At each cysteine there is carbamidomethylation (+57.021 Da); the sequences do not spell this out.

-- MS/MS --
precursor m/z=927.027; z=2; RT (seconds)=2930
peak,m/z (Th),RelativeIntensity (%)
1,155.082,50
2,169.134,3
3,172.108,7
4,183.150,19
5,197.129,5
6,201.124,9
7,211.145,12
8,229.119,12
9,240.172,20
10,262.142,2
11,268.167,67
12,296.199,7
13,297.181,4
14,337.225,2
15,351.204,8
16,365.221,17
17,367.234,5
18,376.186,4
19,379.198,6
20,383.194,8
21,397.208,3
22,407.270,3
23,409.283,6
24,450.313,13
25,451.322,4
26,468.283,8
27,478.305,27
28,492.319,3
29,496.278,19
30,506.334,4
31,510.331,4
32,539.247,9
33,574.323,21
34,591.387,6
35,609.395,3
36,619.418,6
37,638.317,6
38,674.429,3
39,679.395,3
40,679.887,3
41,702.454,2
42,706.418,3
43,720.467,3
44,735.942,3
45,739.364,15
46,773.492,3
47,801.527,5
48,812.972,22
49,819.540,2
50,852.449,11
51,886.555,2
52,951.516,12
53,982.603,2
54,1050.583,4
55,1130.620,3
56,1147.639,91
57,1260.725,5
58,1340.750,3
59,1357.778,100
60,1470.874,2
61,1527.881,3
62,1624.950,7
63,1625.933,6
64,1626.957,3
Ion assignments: y2 at 262.142, y3 at 376.186, y4 at 539.247, y5 at 638.317, y6 at 739.364, y7 at 852.449, y8 at 951.516, y9 at 1050.583, y10 at 1147.639, y10++ at 574.323, y11 at 1260.725, y12 at 1357.778, y12++ at 679.395, y13 at 1470.874, y13++ at 735.942, y14 at 1527.881, y15 at 1624.950, y15++ at 812.972, b2 at 229.119, b4 at 383.194, b5 at 496.278, b7 at 706.418, y10-NH3 at 1130.620, y12-NH3 at 1340.750, a2 at 201.124, a5 at 468.283, PG internal at 155.082, PV-CO internal at 169.134, LP-CO internal at 183.150, PV internal at 197.129, LP internal at 211.145, PGL internal at 268.167, PVV internal at 296.199, PGLP internal at 365.221, EPGL internal at 397.208, PIPV internal at 407.270, IPVV internal at 409.283, PGLPI internal at 478.305, PIPVV internal at 506.334, PVVIT internal at 510.331, PIPVVI internal at 619.418
ID: VEPGLPIPVVITVYNDK (prob. 99%)
Chemical formula: C87H141N19O25; Matched intensity: 84%; Neutral mass: 1852.039 Da

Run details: Proteolysis: trypsin. Which instrument and fragmentation? Q Exactive HF and HCD.